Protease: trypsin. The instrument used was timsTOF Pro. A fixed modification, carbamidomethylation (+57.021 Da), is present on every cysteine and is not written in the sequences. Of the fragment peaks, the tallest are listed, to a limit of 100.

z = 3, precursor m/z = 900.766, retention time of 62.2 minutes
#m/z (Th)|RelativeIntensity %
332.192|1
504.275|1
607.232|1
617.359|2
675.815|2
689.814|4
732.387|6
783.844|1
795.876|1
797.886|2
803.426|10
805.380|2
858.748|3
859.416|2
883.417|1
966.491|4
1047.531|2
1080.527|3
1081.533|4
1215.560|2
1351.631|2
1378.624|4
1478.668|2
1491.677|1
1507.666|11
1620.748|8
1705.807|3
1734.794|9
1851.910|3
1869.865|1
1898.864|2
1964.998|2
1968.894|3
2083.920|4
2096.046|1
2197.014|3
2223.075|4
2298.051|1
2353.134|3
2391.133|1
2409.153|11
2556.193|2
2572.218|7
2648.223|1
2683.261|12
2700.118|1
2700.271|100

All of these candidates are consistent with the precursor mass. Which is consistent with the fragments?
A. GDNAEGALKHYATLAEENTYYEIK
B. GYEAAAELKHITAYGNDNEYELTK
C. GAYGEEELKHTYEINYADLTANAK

GAYGEEELKHTYEINYADLTANAK, labeled C.

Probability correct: 0.99
What each peak is: 332.192 -> y(3), 504.275 -> y(5), 607.232 -> b(6), 617.359 -> y(6), 689.814 -> b(12)(2+), 732.387 -> y(7), 803.426 -> y(8), 966.491 -> y(9), 1047.531 -> y(18)(2+), 1080.527 -> y(10), 1081.533 -> y(10)+i, 1215.560 -> b(11), 1378.624 -> b(12), 1507.666 -> b(13), 1620.748 -> b(14), 1705.807 -> y(15)-H2O, 1734.794 -> b(15), 1851.910 -> y(16), 1964.998 -> y(17), 1968.894 -> b(17), 2083.920 -> b(18), 2197.014 -> b(19), 2223.075 -> y(19), 2298.051 -> b(20), 2391.133 -> y(21)-H2O, 2409.153 -> y(21), 2572.218 -> y(22), 2700.271 -> precursor